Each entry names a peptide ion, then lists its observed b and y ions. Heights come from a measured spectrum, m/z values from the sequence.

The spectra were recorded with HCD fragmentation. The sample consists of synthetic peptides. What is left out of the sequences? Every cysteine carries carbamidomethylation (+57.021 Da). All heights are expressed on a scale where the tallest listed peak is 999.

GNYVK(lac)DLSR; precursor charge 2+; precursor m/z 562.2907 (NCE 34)
172.07 258 b2
175.12 190 y1
262.15 86 y2
335.14 203 b3
345.69 54 y5^2
375.24 232 y3
395.23 25 y6^2
434.20 16 b4
476.76 19 y7^2
490.26 348 y4
690.38 999 y5
789.45 579 y6
952.51 204 y7

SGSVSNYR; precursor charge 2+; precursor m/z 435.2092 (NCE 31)
145.06 399 b2
175.12 999 y1
232.09 217 b3
319.67 76 y5^2
338.18 207 y2
452.23 138 y3
539.26 919 y4
638.33 344 y5
725.36 391 y6
782.38 86 y7

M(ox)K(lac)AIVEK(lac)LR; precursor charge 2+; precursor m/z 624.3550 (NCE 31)
175.12 197 y1
288.20 66 y2
348.16 644 b2
358.72 3 y5^2
415.26 19 y6^2
419.20 525 b3
480.76 1 b7^2
488.32 115 y3
532.28 136 b4
550.84 26 y8^2
617.36 365 y4
631.35 29 b5
716.43 675 y5
760.39 16 b6
829.51 823 y6
900.55 999 y7
960.51 15 b7
1100.67 87 y8

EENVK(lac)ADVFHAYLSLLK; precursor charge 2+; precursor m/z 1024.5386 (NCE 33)
147.11 942 y1
259.09 721 b2
260.20 504 y2
373.14 999 b3
460.31 320 y4
472.20 288 b4
672.32 225 b5
736.46 251 y6
807.50 415 y7
944.56 317 y8
1091.62 344 y9
1305.72 248 y11
1376.76 568 y12
1576.87 381 y13

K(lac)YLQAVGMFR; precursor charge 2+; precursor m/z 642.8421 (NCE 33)
175.12 999 y1
322.19 136 y2
364.19 144 b2
477.27 115 b3
510.25 95 y4
542.78 802 y9^2
609.32 128 y5
680.35 216 y6
808.41 229 y7
921.50 439 y8
1084.56 255 y9

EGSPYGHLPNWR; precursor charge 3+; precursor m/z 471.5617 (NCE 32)
175.12 272 y1
187.07 48 b2
238.12 12 y3^2
274.10 39 b3
286.65 170 y4^2
343.19 66 y5^2
361.20 55 y2
411.72 177 y6^2
440.23 264 y7^2
475.24 61 y3
521.76 190 y8^2
570.29 353 y9^2
572.29 999 y4
613.81 76 y10^2
642.32 30 y11^2
685.38 164 y5
879.46 130 y7
1042.52 17 y8

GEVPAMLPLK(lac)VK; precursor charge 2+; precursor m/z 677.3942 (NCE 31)
147.11 399 y1
187.07 427 b2
246.18 72 y2
286.14 193 b3
383.19 133 b4
446.30 108 y3
450.78 4 y7^2
454.23 107 b5
486.30 20 y8^2
534.83 506 y9^2
559.38 102 y4
584.36 21 y10^2
604.34 12 b11^2
656.43 999 y5
769.52 142 y6
900.56 271 y7
971.60 282 y8
1068.65 353 y9
1108.61 4 b10

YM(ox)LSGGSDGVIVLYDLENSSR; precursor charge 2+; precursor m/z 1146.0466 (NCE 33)
175.12 999 y1
311.11 561 b2
463.23 272 y4
705.35 366 y6
820.38 474 y7
983.44 324 y8
1096.53 888 y9
1195.57 371 b12
1195.60 371 y10
1308.68 798 y11
1464.77 359 y13

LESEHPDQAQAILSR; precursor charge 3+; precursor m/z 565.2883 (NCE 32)
175.12 302 y1
188.12 3 y3^2
243.13 614 b2
244.66 46 y4^2
262.15 310 y2
280.18 4 y5^2
330.17 37 b3
375.24 519 y3
379.73 2 y7^2
404.68 13 b7^2
459.21 3 b4
468.71 93 b8^2
488.32 522 y4
501.27 4 y9^2
504.23 88 b9^2
549.80 42 y10^2
559.36 999 y5
596.27 141 b5
603.77 23 b11^2
618.33 82 y11^2
682.85 23 y12^2
687.41 376 y6
693.32 11 b6
726.37 121 y13^2
758.45 142 y7
760.37 7 b14^2
790.89 70 y14^2
808.35 57 b7
886.51 85 y8
936.41 106 b8
1001.54 33 y9
1007.44 130 b9
1098.59 246 y10
1135.50 23 b10
1206.54 23 b11

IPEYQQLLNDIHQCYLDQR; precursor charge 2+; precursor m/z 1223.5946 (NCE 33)
175.12 496 y1
211.14 232 b2
340.19 999 b3
503.25 225 b4
531.29 115 y4
631.31 90 b5
694.35 235 y5

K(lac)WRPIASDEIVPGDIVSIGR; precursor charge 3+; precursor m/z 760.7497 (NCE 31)
175.12 13 y1
216.63 5 y4^2
232.14 18 y2
345.22 9 y3
412.74 49 b6^2
432.26 108 y4
456.26 20 b7^2
457.26 397 y9^2
506.79 47 y10^2
513.77 222 b8^2
531.32 63 y5
543.30 55 b3
578.29 267 b9^2
634.84 65 b10^2
644.41 73 y6
685.37 13 y13^2
753.44 43 b5
759.44 57 y7
761.41 277 b13^2
816.46 193 y8
824.48 40 b6
913.51 999 y9
1012.58 91 y10
1026.54 94 b8
1040.56 4 y19^2
1053.57 7 b19^2
1125.66 19 y11
1155.58 411 b9
1268.66 150 b10
1367.73 246 b11
1369.73 7 y13

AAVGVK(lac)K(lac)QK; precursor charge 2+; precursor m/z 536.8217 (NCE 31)
143.08 328 b2
147.11 110 y1
242.15 95 b3
275.17 78 y2
299.17 166 b4
338.21 34 y4^2
387.74 61 y5^2
398.24 26 b5
416.25 103 y6^2
463.77 11 b8^2
465.78 270 y7^2
475.29 186 y3
501.30 85 y8^2
598.36 5 b6
675.40 430 y4
774.47 165 y5
798.47 7 b7
831.49 999 y6
926.53 3 b8
930.56 176 y7
1001.60 12 y8

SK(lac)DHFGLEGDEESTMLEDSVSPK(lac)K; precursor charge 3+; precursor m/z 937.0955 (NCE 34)
147.11 147 y1
288.16 43 b2
347.23 180 y2
444.28 999 y3
493.73 33 b8^2
531.31 587 y4
540.24 111 b4
579.76 95 b10^2
630.38 87 y5
644.28 116 b11^2
687.31 111 b5
708.80 120 b12^2
717.41 232 y6
744.33 104 b6
832.44 375 y7
857.42 212 b7
961.48 507 y8
986.46 287 b8
989.42 32 b17^2
1043.48 97 b9
1074.57 478 y9
1158.51 281 b10
1205.61 168 y10
1287.55 189 b11
1306.66 88 y11
1393.69 104 y12
1416.59 113 b12
1503.62 42 b13
1604.67 55 b14
1735.71 39 b15

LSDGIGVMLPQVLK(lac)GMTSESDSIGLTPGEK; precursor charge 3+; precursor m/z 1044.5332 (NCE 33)
147.11 488 y1
201.12 212 b2
276.16 137 y2
430.23 999 y4
531.28 324 y5
773.39 283 b8
983.52 249 b10
1232.60 185 y12
1319.63 238 y13
1608.74 240 y16